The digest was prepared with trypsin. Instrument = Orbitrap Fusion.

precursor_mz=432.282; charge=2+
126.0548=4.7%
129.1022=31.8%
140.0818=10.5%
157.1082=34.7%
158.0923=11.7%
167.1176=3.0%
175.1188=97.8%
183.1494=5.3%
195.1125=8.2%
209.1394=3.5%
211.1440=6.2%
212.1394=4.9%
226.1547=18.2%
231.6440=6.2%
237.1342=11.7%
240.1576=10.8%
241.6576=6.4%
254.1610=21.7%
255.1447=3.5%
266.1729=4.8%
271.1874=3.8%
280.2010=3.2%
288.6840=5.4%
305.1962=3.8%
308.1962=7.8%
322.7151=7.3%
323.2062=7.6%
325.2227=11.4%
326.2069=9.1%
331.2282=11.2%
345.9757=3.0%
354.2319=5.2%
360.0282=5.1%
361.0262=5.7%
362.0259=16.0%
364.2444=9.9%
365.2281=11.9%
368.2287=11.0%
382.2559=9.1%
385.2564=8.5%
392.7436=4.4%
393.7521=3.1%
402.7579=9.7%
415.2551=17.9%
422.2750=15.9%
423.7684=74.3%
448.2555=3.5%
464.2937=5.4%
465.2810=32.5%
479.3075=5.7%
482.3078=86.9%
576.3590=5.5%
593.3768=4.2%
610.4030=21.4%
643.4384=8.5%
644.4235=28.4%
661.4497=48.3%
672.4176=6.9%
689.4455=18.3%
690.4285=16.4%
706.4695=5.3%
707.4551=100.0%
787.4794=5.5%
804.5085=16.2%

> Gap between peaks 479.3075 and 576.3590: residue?
Observed 97.0515, residue mass 97.0528, matched to proline (P).

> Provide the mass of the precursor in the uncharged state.
The neutral mass is 862.549 Da, from (m/z − 1.00728) × 2.

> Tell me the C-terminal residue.
That is arginine (R).

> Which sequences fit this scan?
RPKPPLR [0.99]

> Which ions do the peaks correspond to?
175.1188 (y1+), 385.2564 (y3+), 482.3078 (y4+), 241.6576 (y4++), 610.4030 (y5+), 707.4551 (y6+), 354.2319 (y6++), 254.1610 (b2+), 382.2559 (b3+), 479.3075 (b4+), 240.1576 (b4++), 576.3590 (b5+), 288.6840 (b5++), 689.4455 (b6+), 157.1082 (y1-H2O+), 158.0923 (y1-NH3+), 368.2287 (y3-NH3+), 465.2810 (y4-NH3+), 593.3768 (y5-NH3+), 690.4285 (y6-NH3+), 237.1342 (b2-NH3+), 364.2444 (b3-H2O+), 365.2281 (b3-NH3+), 231.6440 (b4-NH3++), 672.4176 (b6-NH3+), 661.4497 (a6+), 423.7684 (precursor-NH3++), 167.1176 (internal-PP-CO), 183.1494 (internal-PL-CO), 195.1125 (internal-PP), 211.1440 (internal-PL), 226.1547 (internal-PK), 308.1962 (internal-PPL), 323.2062 (internal-PKP)